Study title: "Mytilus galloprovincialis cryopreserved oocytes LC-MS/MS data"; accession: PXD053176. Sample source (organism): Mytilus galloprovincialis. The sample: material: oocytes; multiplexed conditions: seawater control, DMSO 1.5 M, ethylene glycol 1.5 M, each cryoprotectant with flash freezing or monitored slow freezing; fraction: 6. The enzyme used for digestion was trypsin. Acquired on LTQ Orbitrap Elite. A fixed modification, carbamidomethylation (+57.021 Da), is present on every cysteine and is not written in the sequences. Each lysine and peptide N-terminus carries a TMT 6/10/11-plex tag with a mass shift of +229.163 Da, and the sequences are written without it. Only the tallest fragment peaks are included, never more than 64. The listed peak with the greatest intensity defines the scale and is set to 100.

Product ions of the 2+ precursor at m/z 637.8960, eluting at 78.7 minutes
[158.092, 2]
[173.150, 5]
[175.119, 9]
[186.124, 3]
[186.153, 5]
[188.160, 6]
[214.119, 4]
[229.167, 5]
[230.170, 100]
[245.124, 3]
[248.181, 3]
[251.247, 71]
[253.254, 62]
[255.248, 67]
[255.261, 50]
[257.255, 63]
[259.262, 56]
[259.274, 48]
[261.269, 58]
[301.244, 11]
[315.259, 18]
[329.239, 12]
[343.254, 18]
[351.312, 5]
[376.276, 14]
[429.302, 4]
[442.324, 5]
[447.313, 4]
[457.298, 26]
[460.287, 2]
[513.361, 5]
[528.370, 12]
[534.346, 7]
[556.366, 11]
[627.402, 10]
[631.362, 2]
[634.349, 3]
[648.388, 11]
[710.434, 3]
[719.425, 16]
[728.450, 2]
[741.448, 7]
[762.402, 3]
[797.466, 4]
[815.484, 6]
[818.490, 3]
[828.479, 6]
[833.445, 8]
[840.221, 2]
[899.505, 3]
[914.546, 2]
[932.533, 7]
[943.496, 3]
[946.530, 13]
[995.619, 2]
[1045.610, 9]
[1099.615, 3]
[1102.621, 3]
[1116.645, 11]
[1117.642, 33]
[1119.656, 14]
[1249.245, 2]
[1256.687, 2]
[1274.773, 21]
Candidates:
* INVANSAK 0.99
Chemical formula: C50[13C]8H101N13[15N]2O16; Calculated mass: 1273.7760 Da; Precursor mass error: +1.1 ppm; Cleavages seen: 7 of 7; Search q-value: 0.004; Stretches of unproven order: none
Ions assigned: [(230.17, "whole tag"), (315.26, "a1"), (343.25, "b1"), (376.28, "y1"), (429.30, "a2"), (447.31, "y2"), (457.30, "b2"), (528.37, "a3"), (534.35, "y3"), (556.37, "b3"), (627.40, "b4"), (631.36, "y4-NH3"), (648.39, "y4"), (719.43, "y5"), (741.45, "b5"), (818.49, "y6"), (828.48, "b6"), (932.53, "y7")]